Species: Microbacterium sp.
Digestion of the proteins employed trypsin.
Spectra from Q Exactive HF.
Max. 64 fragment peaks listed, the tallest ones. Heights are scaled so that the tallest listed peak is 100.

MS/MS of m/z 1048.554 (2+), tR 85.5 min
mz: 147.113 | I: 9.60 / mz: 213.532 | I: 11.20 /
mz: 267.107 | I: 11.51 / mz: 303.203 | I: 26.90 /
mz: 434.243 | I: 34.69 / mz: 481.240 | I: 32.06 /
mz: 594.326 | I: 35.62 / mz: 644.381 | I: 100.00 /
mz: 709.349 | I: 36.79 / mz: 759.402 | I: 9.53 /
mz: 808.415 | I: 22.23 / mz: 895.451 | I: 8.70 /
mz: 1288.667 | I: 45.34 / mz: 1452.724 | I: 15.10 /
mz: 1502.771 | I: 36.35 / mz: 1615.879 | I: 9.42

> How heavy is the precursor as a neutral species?
2095.093 Da. Working: subtract the proton mass 1.00728 from the m/z, then multiply by 2.

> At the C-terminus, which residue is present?
That is lysine (K).

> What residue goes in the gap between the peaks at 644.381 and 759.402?
Observed difference: 115.021. Matching residue: aspartate (D). Residue mass: 115.027.

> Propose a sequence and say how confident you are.
TLEHLDVSLETVDPIMGVK
Certainty: 0.99

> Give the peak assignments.
147.11 → y(1)
267.11 → EH internal
303.20 → y(3)
434.24 → y(4)
481.24 → b(4)
594.33 → b(5)
644.38 → y(6)
709.35 → b(6)
759.40 → y(7)
808.42 → b(7)
895.45 → b(8)
1288.67 → y(12)
1452.72 → b(13)
1502.77 → y(14)
1615.88 → y(15)

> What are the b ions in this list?
b4, b5, b6, b7, b8 and b13.

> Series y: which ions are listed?
y1, y3, y4, y6, y7, y12, y14 and y15.

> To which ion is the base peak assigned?
You are looking at y(6) at m/z 644.381, which corresponds to the last 6 residues (PIMGVK), charge 1+.

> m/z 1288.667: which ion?
Ion y(12) is the peak at m/z 1288.667: the last 12 residues (SLETVDPIMGVK), charge 1+.